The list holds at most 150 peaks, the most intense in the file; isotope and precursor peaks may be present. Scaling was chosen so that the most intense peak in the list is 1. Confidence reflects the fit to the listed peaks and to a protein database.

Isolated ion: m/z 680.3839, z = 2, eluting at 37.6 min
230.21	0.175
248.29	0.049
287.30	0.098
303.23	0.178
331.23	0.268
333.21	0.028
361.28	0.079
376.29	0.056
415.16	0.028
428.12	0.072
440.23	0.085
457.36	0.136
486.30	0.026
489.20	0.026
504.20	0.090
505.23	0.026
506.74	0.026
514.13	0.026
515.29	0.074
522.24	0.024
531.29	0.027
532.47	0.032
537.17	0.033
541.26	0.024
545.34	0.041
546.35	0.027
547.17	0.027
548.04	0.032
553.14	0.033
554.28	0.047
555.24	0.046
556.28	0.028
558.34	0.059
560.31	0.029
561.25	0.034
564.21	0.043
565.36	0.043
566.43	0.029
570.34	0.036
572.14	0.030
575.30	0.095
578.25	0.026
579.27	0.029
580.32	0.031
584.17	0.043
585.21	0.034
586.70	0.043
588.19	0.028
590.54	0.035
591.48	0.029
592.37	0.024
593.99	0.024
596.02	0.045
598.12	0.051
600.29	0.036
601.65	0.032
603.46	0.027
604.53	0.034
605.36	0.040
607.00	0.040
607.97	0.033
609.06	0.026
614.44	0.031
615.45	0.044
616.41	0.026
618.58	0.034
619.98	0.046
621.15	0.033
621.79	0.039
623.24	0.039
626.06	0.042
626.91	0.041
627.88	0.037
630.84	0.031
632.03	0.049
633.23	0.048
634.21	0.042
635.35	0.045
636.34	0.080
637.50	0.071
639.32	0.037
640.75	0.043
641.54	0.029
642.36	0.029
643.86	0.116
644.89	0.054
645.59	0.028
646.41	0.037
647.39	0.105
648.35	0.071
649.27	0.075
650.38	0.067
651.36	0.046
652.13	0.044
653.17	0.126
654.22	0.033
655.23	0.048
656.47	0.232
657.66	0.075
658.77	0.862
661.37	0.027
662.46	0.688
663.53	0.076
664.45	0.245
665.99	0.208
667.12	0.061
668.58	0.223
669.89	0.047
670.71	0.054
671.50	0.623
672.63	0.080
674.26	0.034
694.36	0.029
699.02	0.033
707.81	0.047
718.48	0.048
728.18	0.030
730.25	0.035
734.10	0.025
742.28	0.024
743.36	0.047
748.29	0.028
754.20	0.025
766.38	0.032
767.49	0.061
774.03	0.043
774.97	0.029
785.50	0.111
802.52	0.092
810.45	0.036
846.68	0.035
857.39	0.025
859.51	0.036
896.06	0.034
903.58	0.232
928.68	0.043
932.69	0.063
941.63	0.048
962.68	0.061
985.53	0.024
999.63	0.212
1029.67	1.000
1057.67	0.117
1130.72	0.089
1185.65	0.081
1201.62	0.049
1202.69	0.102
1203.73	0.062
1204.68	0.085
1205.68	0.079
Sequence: [TMT6plex]-TPFGK[Acetyl]TPGQR, probability 0.99
Formula: C58[13C]4H99N16[15N]O17; Precursor mass error: +1.7 ppm; Intensity explained: 27%; Cleavages seen: 6 of 9; Precursor neutral mass: 1358.753 Da; Residues whose order the peaks leave open: P2-F3, G4-K5, P7-G8
Peaks accounted for: 303.23 = y2, 331.23 = b1, 440.23 = y4-NH3, 457.36 = y4, 575.30 = b3, 614.44 = b4-H2O, 671.50 = prec-H2O^2, 767.49 = y7-H2O, 785.50 = y7, 802.52 = b5, 903.58 = b6, 1029.67 = y9, 1057.67 = b8, 1185.65 = b9

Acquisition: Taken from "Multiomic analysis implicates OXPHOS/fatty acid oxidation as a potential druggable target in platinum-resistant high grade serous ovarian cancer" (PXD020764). Sample organism: Homo sapiens. Protein cleavage by trypsin. MS/MS on Orbitrap Fusion, fragmentation by CID. Fragments were measured at unit resolution, so match them within 0.5 m/z.